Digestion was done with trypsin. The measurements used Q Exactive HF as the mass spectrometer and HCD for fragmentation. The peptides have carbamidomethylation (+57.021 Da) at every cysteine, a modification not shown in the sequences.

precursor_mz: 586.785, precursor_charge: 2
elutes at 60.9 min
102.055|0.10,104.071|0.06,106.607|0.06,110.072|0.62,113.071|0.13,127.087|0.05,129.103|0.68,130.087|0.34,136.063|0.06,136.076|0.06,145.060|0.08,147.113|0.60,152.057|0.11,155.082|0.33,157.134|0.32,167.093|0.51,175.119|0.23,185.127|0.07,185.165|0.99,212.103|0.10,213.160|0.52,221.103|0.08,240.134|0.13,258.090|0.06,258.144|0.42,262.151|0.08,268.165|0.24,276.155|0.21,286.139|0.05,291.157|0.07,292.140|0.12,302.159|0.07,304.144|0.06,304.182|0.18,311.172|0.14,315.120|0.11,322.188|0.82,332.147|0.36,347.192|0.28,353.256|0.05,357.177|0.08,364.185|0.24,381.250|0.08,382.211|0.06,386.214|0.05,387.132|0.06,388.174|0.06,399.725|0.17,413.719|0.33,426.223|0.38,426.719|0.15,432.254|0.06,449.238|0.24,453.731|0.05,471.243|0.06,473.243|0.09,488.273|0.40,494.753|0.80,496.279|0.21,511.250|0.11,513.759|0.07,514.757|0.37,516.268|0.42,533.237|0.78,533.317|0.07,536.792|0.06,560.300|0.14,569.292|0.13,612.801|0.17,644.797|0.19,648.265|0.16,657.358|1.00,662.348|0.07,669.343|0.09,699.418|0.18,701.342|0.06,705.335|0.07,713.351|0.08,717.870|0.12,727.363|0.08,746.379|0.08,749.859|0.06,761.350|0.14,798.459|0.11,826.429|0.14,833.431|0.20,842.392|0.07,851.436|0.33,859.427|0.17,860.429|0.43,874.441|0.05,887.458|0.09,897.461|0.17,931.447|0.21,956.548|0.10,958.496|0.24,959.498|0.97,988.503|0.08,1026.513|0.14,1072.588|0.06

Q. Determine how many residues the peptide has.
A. 11 amino acid residues.

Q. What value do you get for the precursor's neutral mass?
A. The neutral mass is 1171.555 Da, from (m/z − 1.00728) × 2.

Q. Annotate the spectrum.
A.
102.055,imm E
129.103,y1-H2O
130.087,y1-NH3
145.060,b2
147.113,y1
258.144,y2-H2O
276.155,y2
514.757,y9++
533.237,y4
648.265,y5
761.350,y6
874.441,y7
931.447,y8

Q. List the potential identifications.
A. GSPGLLDPCEK [0.99]

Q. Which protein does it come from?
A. Zinc finger RNA-binding protein (ZFR, Q96KR1), residues 983 to 993.